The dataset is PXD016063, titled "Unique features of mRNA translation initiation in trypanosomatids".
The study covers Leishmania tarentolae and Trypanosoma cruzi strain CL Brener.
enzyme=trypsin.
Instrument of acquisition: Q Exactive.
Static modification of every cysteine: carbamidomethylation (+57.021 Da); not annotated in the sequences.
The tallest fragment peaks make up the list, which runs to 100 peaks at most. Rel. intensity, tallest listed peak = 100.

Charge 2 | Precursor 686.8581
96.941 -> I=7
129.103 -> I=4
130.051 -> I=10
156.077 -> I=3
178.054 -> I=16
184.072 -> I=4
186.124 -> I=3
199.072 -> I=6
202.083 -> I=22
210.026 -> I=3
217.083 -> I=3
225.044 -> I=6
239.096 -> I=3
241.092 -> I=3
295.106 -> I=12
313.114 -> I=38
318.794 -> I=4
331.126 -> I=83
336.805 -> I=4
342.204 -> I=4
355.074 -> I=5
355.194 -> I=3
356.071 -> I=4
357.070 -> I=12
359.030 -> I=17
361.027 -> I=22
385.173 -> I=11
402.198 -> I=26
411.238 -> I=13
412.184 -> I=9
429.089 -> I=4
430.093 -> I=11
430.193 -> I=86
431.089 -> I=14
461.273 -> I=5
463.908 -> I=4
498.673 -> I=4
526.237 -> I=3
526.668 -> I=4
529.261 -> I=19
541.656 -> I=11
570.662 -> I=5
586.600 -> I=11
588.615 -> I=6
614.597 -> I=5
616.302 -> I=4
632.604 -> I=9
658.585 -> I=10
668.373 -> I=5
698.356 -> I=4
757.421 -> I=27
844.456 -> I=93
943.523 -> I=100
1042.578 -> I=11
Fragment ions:
461.273 y4
757.421 y8
844.456 y9 +S
943.523 y10 +V
1042.578 y11 +V
130.051 b1 +[Acetyl]-S
217.083 b2 +S
331.126 b3 +N
430.193 b4 +V
529.261 b5 +V
616.302 b6 +S
129.103 y1-H2O
668.373 y7-H2O
199.072 b2-H2O
313.114 b3-H2O
412.184 b4-H2O
402.198 a4
184.072 internal-SN-H2O
186.124 internal-GK
202.083 internal-SN
411.238 internal-PGAGK
Interpretation: [Acetyl]-SSNVVSAPGAGKEK 0.99
Modifications: acetylation on the N-terminus | Calculated mass: 1371.6994 Da | Matched intensity: 70% | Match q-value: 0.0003 | From protein: PNO1 second type I KH domain-containing protein (Tc00.1047053507005.70, Q4D2P8) | Position in protein: 2-15 | Organism: Trypanosoma cruzi | Precursor neutral mass: 1371.702 Da